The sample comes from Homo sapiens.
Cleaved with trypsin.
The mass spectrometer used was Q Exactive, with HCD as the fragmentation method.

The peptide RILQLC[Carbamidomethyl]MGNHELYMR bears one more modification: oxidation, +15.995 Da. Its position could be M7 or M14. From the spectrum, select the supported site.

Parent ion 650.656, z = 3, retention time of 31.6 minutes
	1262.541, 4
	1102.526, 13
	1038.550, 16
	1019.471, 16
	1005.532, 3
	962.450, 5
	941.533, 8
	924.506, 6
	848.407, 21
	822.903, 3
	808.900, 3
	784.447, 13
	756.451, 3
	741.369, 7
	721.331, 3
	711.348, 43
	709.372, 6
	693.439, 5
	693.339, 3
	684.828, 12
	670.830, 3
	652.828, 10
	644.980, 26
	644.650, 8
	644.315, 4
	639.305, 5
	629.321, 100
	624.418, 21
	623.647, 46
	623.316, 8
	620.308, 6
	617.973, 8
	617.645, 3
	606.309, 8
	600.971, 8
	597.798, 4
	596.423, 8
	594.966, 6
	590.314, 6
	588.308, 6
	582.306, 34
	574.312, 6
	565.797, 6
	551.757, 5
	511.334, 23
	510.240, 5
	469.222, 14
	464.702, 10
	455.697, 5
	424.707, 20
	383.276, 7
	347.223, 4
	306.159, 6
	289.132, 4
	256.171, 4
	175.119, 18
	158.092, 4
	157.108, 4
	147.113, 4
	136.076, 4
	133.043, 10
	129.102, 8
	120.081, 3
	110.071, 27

The position is M7, as in RILQLC[Carbamidomethyl]M[Oxidation]GNHELYMR. Take y4 at 582.306, y5 at 711.348 and y6 at 848.407: this evidence fits M7 and not M14.

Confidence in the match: confident
What each peak is: 110.071 (Imm-H); 133.043 (Imm-C(cam)); 136.076 (Imm-Y); 157.108 (y1-H2O); 158.092 (y1-NH3); 175.119 (y1); 256.171 (b4++); 289.132 (y2-NH3); 306.159 (y2); 383.276 (b3); 424.707 (y6++); 469.222 (y3); 510.240 (y8++); 511.334 (b4); 582.306 (y4); 596.423 (a5); 620.308 (b10++); 624.418 (b5); 629.321 (parent-CH4SO+++); 644.650 (parent-H2O+++); 644.980 (parent-NH3+++); 684.828 (b11++); 693.339 (y5-H2O); 711.348 (y5); 741.369 (b12++); 756.451 (a6); 784.447 (b6); 822.903 (b13++); 848.407 (y6); 924.506 (b8-CH4SO); 962.450 (y7); 1019.471 (y8); 1038.550 (b9-CH4SO); 1262.541 (y10-CH4SO)